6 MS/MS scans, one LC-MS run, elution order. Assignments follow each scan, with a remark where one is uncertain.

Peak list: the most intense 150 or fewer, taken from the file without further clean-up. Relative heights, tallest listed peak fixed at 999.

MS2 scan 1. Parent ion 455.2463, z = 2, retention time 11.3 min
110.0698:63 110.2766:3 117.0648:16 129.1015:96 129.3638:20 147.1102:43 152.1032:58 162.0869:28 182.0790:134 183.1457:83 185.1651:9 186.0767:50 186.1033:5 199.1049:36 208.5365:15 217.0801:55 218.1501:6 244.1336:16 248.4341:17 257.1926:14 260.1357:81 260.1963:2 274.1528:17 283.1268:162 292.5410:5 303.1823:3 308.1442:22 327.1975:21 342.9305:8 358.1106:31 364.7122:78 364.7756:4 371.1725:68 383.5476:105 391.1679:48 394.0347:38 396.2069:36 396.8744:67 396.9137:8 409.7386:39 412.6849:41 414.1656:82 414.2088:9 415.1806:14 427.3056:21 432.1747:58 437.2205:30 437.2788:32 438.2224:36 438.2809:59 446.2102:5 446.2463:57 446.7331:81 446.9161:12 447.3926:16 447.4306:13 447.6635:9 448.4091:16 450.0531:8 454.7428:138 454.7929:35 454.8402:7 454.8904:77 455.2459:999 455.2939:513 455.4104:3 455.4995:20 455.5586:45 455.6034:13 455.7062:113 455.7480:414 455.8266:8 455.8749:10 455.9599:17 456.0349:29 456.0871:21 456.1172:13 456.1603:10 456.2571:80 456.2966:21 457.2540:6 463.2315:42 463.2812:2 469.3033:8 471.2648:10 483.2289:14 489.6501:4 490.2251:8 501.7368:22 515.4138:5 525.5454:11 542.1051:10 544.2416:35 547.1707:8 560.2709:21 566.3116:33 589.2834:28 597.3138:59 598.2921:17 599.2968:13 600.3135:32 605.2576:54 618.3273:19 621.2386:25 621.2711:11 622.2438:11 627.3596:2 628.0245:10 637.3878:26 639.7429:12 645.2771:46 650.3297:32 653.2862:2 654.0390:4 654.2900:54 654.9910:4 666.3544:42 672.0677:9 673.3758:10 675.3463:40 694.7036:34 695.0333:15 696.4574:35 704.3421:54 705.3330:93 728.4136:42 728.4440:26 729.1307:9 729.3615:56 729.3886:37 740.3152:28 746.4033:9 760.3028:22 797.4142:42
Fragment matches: 182.0790 y1+ +Y, 283.1268 y2+ +T, 396.2069 y3+ +I, 653.2862 y5+ +PC(+57.02), 257.1926 b2+ +KK, 627.3596 b5+ +PC(+57.02)I, 728.4136 b6+ +T, 364.7122 b6++, 446.2463 precursor-H2O++, 446.7331 precursor-NH3++, 455.2459 precursor++
Peptide: KKPC(+57.02)ITY, 75%
Observed mass: 908.478 Da

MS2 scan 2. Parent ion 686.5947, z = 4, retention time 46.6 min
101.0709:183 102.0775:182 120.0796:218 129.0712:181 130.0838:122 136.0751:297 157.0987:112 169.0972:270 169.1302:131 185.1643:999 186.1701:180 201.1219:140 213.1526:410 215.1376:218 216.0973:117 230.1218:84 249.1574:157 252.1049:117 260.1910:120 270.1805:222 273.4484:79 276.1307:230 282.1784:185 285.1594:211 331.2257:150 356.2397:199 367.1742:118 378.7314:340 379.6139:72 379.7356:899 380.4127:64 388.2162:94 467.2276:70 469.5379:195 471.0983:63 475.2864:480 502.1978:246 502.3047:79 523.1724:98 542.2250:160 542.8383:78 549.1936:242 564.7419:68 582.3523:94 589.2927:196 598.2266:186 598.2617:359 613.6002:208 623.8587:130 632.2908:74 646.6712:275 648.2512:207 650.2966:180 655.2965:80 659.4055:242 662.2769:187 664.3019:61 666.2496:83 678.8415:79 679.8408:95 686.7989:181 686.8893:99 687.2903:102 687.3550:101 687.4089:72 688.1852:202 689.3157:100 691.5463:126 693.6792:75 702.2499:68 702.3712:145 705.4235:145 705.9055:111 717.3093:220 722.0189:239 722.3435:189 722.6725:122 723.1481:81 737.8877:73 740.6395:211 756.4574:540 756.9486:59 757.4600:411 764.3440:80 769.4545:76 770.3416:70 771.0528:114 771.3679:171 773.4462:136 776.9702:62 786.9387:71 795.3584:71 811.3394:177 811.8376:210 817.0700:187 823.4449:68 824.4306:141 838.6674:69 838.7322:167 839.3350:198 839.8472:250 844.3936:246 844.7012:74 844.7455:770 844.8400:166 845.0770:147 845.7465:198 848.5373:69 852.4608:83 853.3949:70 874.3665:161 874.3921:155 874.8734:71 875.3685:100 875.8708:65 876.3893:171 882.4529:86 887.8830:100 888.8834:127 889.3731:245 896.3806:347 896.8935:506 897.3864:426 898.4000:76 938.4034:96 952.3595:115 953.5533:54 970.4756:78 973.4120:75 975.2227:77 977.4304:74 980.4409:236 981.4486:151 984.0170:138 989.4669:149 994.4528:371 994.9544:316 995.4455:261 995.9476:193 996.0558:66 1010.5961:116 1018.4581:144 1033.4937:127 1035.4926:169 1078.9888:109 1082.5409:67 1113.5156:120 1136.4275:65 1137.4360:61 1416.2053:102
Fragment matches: 260.1910 y2+ +LK, 475.2864 y5+ +SGA, 659.4055 y7+ +AI, 756.4574 y8+ +P, 378.7314 y8++, 989.4669 y20++, 1082.5409 y22++ +VS, 270.1805 b3+ +IVG, 823.4449 b8+, 1136.4275 b10+ +C(+57.02)D(+37.96), 130.0838 y1-NH3+, 185.1643 a2+, 120.0796 imm. F, 136.0751 imm. Y, 186.1701 a2+ M+1, 757.4600 y8+ M+1, 1137.4360 b10+ M+1
Peptide: IVGYFVSGC(+57.02)DPSIMGIGPVPAISGALK with a potassium ion in place of a proton (+37.956 Da); the site is not settled, 40%
Observed mass: 2742.350 Da

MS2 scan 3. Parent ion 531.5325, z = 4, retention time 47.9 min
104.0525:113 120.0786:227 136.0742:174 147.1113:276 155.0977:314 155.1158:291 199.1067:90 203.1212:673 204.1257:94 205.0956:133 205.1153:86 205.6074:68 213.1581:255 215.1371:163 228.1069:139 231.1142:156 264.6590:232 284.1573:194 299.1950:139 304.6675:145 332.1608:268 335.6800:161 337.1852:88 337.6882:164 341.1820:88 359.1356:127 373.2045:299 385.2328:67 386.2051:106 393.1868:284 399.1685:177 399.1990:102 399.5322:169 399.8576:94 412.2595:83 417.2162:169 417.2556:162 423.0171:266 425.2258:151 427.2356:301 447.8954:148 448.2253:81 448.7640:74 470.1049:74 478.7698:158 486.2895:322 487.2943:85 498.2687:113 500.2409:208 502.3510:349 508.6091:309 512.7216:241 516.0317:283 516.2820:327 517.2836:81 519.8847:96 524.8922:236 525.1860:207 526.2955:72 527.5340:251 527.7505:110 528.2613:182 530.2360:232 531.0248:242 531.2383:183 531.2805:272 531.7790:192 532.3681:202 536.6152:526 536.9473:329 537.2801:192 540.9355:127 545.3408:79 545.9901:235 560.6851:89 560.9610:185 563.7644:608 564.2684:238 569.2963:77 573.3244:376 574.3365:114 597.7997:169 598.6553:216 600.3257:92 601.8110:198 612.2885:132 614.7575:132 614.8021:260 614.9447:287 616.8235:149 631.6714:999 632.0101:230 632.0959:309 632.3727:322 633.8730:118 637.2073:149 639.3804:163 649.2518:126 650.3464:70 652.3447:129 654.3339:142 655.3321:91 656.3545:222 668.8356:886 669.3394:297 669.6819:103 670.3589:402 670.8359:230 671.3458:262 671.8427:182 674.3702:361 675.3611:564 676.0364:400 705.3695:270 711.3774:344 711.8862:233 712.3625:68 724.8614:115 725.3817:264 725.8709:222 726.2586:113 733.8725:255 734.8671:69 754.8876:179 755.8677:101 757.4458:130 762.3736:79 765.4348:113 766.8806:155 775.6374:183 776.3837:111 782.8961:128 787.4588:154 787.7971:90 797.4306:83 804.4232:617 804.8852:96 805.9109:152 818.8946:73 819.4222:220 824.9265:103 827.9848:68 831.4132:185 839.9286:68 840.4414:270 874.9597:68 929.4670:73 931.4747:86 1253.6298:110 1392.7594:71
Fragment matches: no assignments
Peptide: none found
Observed mass: 2122.101 Da

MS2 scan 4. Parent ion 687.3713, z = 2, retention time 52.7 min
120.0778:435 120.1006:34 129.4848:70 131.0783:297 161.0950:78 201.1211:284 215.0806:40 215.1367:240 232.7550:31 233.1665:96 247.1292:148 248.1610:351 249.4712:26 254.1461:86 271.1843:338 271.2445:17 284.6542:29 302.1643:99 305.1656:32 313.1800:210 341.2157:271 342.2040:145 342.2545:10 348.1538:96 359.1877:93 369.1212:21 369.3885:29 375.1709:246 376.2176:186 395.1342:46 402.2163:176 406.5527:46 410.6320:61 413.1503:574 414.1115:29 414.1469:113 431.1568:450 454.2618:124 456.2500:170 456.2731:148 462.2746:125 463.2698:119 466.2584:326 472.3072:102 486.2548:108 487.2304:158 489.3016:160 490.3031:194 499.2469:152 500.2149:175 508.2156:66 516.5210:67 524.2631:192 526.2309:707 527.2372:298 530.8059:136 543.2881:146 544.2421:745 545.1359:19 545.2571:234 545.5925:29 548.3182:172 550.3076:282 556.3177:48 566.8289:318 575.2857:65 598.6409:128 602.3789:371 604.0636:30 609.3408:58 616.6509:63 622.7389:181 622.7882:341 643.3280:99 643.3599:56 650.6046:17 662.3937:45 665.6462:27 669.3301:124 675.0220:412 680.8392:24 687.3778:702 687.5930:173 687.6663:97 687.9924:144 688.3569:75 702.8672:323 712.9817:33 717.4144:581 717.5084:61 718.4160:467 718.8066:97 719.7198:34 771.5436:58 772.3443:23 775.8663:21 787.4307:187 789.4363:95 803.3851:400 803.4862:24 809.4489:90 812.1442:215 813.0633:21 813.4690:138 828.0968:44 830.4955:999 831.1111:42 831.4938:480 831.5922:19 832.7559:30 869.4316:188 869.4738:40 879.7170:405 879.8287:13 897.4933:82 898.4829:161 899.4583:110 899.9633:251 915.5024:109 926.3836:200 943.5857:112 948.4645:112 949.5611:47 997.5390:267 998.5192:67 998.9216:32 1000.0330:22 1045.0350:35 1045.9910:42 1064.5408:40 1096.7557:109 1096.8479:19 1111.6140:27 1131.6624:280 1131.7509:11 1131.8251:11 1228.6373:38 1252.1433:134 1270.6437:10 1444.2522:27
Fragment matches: 248.1610 y2+ +TK, 376.2176 y3+ +Q, 489.3016 y4+ +I, 602.3789 y5+ +L, 717.4144 y6+ +D, 830.4955 y7+ +L, 943.5857 y8+ +L, 1131.6624 y10+ +ST, 431.1568 b4+, 544.2421 b5+ +L, 772.3443 b7+ +LD, 998.5192 b9+ +LI, 359.1877 y3-NH3+, 813.4690 y7-NH3+, 413.1503 b4-H2O+, 526.2309 b5-H2O+, 215.0806 a2+, 342.2040 LLD internal, 527.2372 b5-H2O+ M+1, 718.4160 y6+ M+1, 831.4938 y7+ M+1
Peptide: C(+39.99)VSTLLDLIQTK, 75%
Observed mass: 1372.728 Da

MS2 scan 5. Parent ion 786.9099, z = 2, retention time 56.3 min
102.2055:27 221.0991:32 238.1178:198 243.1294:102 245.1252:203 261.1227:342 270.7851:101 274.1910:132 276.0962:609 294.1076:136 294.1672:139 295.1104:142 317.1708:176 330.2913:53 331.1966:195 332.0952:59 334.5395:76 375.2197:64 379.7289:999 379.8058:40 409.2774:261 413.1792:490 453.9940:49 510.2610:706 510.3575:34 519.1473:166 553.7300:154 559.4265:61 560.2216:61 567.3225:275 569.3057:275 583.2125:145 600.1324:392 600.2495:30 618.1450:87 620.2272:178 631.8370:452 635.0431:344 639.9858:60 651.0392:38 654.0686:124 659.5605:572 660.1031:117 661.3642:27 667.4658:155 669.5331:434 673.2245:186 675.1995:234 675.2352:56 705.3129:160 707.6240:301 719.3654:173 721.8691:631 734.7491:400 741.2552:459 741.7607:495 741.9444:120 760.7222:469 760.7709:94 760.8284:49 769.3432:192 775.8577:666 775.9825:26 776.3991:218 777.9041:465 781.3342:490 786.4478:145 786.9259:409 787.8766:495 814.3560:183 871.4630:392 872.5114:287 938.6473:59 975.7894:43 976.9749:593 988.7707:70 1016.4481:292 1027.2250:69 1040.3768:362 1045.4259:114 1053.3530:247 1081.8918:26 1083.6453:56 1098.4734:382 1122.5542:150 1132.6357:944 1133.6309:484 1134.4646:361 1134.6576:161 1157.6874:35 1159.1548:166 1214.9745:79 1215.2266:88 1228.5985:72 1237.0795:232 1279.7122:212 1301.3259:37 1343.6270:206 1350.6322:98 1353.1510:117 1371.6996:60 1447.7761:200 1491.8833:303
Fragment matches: no assignments
Peptide: unidentified
Observed mass: 1571.805 Da

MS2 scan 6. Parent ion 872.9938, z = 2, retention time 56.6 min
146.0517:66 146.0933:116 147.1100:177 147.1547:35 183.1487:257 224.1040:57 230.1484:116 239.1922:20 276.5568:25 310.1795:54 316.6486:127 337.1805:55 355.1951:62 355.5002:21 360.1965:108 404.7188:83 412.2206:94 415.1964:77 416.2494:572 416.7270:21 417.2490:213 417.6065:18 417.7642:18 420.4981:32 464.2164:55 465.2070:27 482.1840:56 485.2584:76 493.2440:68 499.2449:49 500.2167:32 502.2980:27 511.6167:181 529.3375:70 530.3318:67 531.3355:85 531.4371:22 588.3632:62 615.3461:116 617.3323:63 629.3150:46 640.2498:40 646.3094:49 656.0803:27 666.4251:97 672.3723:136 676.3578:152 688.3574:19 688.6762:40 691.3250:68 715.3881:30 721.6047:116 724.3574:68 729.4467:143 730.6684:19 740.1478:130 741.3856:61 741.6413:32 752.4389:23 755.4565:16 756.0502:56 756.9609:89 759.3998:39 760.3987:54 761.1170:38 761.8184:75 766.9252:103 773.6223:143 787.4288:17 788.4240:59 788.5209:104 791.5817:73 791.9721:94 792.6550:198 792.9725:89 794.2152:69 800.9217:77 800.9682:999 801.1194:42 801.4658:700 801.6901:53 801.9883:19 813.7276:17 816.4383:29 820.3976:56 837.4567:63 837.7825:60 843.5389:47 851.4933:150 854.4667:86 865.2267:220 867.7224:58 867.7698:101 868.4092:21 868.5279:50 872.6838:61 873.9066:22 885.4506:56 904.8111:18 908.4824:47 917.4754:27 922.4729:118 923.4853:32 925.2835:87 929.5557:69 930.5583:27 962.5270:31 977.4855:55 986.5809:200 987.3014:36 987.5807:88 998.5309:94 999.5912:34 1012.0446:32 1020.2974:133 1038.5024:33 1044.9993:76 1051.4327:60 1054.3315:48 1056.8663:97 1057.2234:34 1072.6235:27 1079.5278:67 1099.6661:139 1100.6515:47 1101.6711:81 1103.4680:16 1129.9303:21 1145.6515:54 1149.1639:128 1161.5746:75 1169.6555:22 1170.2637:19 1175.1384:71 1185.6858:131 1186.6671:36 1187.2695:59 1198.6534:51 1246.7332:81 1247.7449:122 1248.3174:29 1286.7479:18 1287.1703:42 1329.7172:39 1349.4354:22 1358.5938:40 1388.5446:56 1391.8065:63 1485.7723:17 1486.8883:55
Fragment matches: 147.1100 y1+ +K, 416.2494 y4+ +PAT, 529.3375 y5+ +L, 729.4467 y7+ +SL, 929.5557 y9+ +SL, 986.5809 y10+ +G, 1099.6661 y11+ +L, 1246.7332 y12+ +F, 752.4389 y15++ +IGS, 800.9682 y16++ +P, 355.1951 b3+ +(+43.01)-TPI, 412.2206 b4+ +G, 499.2449 b5+ +S, 646.3094 b6+ +F, 759.3998 b7+ +L, 1329.7172 b13+, 230.1484 y2-H2O+, 615.3461 y12-NH3++, 791.9721 y16-H2O++, 224.1040 b2-H2O+, 337.1805 b3-H2O+, 741.3856 b7-H2O+, 885.4506 b9-H2O+, 998.5309 b10-H2O+, 1198.6534 b12-H2O+, 417.2490 y4+ M+1, 801.4658 y16++ M+1, 930.5583 y9+ M+1, 987.5807 y10+ M+1, 1247.7449 y12+ M+1
Peptide: (+43.01)-TPIGSFLGSLSLLPATK, 85%
Mods: carbamylation on the N-terminus
Protein's organism: Homo sapiens
Observed mass: 1743.973 Da

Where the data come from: Sampled organism(s): Homo sapiens. Proteomic effects of CRISPR/Cas9-mediated POR knockdown in the human hepatic cell line HepaRG were studied. Two independent POR knockdown lines were compared with a vector control line using label-free LC-MS/MS, with three biological replicates each. Sample conditions: strain: HepaRG; material: differentiated HepaRG cells. The proteins had been digested by trypsin. The experiment used 6550 iFunnel Q-TOF LC/MS as its mass spectrometer.